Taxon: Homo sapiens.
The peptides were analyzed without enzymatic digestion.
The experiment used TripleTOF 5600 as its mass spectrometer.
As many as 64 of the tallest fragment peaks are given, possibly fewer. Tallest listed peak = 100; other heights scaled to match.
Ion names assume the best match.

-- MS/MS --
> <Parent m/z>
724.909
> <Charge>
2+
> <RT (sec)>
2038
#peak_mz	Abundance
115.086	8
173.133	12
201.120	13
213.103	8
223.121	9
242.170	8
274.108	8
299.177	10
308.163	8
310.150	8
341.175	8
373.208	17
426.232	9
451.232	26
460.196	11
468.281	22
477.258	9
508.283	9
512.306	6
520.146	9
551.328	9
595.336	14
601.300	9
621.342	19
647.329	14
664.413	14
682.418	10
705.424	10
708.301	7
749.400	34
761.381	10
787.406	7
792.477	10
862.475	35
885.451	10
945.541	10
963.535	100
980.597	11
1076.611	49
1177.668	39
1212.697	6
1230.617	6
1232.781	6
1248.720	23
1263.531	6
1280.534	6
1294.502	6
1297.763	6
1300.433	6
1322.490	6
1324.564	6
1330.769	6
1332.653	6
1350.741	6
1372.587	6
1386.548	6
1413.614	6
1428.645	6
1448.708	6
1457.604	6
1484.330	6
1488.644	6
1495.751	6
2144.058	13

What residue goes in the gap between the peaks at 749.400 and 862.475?
Spacing 113.075 -> leucine or isoleucine (L/I), residue mass 113.084.

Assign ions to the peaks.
{"451.232": "y3 +RFE", "621.342": "y5 +GI", "749.400": "y6 +Q", "862.475": "y7 +I", "963.535": "y8 +T", "1076.611": "y9 +L", "1177.668": "y10 +T", "201.120": "b2 +SL", "373.208": "b4 +AT", "468.281": "b5-H2O", "682.418": "b7-H2O", "980.597": "b10-H2O"}

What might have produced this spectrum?
SLATLTIQGIRFE
Confidence in the match: very high

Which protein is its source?
B-cell antigen receptor complex-associated protein beta chain (CD79B, P40259), residues 103 to 115.